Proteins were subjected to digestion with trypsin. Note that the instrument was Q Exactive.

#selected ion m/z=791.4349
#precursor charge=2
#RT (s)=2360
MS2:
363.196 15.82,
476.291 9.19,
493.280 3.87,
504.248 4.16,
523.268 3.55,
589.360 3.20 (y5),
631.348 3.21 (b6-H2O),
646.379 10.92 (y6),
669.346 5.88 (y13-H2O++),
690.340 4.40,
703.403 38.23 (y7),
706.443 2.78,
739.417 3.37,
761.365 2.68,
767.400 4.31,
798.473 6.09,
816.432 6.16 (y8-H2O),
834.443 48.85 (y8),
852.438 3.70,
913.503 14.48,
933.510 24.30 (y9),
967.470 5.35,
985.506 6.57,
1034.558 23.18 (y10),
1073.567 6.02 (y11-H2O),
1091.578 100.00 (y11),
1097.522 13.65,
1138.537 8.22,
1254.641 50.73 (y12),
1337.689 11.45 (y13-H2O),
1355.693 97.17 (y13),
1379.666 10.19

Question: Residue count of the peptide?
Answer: It contains 15 residues.

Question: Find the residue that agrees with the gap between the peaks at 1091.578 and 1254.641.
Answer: A residue mass of 163.063, that of tyrosine (Y), matches the observed gap of 163.063.

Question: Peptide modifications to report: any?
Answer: No, none.

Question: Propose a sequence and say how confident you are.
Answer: LITYGTVMGGLLSEK
Posterior probability: 99%

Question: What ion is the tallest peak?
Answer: m/z 1091.578: y11, the last 11 residues (GTVMGGLLSEK), charge 1+.

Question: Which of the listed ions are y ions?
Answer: y5, y6, y7, y8, y9, y10, y11, y12 and y13.